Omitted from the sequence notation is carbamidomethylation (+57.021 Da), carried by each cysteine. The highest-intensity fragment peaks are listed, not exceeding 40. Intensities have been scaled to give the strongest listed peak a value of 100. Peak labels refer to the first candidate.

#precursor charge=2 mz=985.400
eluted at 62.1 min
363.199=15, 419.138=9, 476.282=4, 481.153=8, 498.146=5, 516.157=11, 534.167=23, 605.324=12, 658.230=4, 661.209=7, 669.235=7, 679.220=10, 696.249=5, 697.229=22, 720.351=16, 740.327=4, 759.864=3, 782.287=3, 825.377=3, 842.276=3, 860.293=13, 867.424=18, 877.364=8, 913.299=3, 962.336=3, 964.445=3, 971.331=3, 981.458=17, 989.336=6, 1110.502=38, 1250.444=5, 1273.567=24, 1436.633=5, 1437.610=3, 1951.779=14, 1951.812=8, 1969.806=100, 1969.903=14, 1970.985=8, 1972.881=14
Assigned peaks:
y3 +TSR: 363.199
y4 +I: 476.282
y5 +E: 605.324
y6 +D: 720.351
y7 +F: 867.424
y8 +N: 981.458
y9 +E: 1110.502
y10 +Y: 1273.567
y11 +Y: 1436.633
y14²⁺ +DSD: 877.364
b4: 419.138
b5 +D: 534.167
b6 +Y: 697.229
b7 +Y: 860.293
b8 +E: 989.336
b10 +NF: 1250.444
y8-NH3: 964.445
b5-H2O: 516.157
b6-H2O: 679.220
b7-H2O: 842.276
b8-H2O: 971.331
a6: 669.235
int DSDY: 481.153
Candidate: SEDSDYYENFDEITSR 0.99
Molecular formula: C83H116N20O36; Calculated mass: 1968.7861 Da; Backbone bonds with an ion: 11 of 15; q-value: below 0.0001

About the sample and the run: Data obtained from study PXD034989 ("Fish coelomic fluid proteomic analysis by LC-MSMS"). Digested with trypsin. The measurements were made on timsTOF Pro.